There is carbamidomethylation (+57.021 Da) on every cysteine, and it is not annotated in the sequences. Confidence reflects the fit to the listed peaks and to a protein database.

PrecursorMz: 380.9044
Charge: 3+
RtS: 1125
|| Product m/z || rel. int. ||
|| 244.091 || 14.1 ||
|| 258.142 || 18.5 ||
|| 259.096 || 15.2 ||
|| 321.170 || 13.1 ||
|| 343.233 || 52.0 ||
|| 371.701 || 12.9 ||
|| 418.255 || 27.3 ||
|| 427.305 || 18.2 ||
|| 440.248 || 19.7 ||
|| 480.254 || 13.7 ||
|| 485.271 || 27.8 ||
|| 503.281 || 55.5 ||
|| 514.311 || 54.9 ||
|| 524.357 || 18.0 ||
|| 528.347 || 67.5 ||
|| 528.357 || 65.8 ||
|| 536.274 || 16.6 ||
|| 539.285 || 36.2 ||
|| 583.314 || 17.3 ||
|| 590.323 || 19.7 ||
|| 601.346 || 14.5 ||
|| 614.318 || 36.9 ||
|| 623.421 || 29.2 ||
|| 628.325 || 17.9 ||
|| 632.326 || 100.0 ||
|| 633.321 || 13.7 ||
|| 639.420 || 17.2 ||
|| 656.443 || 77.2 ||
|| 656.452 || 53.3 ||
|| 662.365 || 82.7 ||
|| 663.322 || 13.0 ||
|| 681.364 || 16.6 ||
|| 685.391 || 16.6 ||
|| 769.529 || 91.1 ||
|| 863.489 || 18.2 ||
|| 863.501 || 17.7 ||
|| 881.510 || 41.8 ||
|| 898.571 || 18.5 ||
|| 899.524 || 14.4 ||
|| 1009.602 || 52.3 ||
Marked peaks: 769.529 y7, 656.443 y6, 528.347 y5, 514.311 y9++, 1009.602 y9-H2O, 343.233 y3, 898.571 y8, 639.420 y6-NH3
Candidate peptides:
  IEELKGKPVK 99%
Mods: none; Molecular formula: C52H93N13O15; Theoretical neutral mass: 1139.6914 Da; Error: -0.0 ppm; Intensity explained: 32%; Backbone bonds with an ion: 6 of 9; Observed mass: 1139.691 Da

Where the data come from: Origin (species): Chryseobacterium nematophagum. Experimental condition: material: culture supernatant (secreted proteins); genotype: wild type; time: overnight culture; extract: TCA precipitation. Enzyme used for proteolysis: trypsin. Measured on timsTOF HT.